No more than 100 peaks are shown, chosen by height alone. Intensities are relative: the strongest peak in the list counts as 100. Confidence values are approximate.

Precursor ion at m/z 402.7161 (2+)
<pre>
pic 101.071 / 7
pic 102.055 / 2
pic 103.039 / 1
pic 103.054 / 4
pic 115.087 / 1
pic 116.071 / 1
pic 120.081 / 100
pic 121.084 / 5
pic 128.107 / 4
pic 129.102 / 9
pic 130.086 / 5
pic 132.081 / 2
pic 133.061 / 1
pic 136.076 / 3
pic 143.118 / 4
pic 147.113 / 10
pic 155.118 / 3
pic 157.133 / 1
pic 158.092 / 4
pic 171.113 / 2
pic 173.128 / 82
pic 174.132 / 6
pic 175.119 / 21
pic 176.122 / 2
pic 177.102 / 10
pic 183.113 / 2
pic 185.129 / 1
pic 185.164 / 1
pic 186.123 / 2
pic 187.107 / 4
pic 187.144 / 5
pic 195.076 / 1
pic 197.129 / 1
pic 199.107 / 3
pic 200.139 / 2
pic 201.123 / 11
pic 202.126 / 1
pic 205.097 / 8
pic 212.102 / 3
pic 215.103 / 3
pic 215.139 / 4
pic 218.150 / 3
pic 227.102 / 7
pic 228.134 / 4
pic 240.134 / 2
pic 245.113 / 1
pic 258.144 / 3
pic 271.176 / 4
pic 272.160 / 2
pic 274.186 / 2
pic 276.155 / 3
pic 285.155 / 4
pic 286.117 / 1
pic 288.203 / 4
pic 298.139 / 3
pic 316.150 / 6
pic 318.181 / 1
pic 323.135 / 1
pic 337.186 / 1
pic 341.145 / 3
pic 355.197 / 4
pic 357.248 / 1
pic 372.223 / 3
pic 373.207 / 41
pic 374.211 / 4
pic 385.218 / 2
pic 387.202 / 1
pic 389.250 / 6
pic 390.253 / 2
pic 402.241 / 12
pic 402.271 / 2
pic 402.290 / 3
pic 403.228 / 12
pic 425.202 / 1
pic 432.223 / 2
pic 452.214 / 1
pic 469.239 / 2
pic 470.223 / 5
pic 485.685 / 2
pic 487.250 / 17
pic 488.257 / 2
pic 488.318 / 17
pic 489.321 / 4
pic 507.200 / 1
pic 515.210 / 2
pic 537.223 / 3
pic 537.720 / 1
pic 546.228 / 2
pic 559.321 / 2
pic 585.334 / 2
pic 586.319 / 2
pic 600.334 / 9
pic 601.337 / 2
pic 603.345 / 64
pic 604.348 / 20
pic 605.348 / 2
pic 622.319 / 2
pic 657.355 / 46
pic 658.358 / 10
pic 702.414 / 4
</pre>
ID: FGINPEK
Confidence in the match: secure, 99%
Modified residues: none; Intensity explained: 46%; Backbone bonds with an ion: 6 of 6; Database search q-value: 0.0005; Precursor neutral mass: 803.418 Da
Fragment ions: y1 = 147.113; y2 = 276.155; y3 = 373.207; y4 = 487.250; y5 = 600.334; y6 = 657.355; b2 = 205.097; b3 = 318.181; b4 = 432.223; y1-H2O = 129.102; y1-NH3 = 130.086; y2-H2O = 258.144; y3-H2O = 355.197; y4-H2O = 469.239; y4-NH3 = 470.223; a2 = 177.102; int. GI-CO = 143.118; int. GI = 171.113; int. PE-CO = 199.107; int. IN-CO = 200.139; int. NP = 212.102; int. PE = 227.102; int. IN = 228.134; int. GIN = 285.155; int. NPE-H2O = 323.135; int. NPE = 341.145; Imm-E = 102.055; Imm-F = 120.081; Imm-F isotope = 121.084; y3 isotope = 374.211; y4 isotope = 488.257; y5 isotope = 601.337; y6 isotope = 658.358

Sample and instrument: The peptides result from digestion with trypsin. The data come from Q Exactive HF.